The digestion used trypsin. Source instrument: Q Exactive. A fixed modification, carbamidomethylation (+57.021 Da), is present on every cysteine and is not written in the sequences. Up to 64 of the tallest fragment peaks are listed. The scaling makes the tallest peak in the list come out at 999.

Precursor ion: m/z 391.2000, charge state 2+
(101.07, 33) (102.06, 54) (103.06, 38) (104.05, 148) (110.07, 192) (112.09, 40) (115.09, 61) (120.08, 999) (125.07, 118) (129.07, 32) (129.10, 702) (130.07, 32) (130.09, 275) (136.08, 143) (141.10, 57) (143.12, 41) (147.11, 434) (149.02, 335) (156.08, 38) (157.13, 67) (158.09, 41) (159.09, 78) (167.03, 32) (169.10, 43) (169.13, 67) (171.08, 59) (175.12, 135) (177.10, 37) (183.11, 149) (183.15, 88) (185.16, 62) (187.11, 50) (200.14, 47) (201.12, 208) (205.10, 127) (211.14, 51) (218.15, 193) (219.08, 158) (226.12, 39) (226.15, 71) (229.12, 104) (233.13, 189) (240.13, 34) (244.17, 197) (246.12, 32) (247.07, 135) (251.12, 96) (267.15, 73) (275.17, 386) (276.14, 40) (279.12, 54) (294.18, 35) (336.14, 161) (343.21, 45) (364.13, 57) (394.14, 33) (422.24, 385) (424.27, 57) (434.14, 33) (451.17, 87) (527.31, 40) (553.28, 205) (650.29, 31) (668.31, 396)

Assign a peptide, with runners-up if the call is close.
  IDMFGAK, probability 99%

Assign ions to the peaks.
ion	m/z
y1	147.11
y2	218.15
y3	275.17
y4	422.24
y5	553.28
y6	668.31
b2	229.12
y1-H2O	129.10
y1-NH3	130.09
y2-H2O	200.14
a2	201.12
int GA-CO	101.07
int GA	129.07
int FG-CO	177.10
int FG	205.10
int DM-CO	219.08
int DM	247.07
int MF-CO	251.12
int FGA	276.14
int MF	279.12
int MFG	336.14
int DMF	394.14
int DMFG	451.17
immonium M	104.05
immonium F	120.08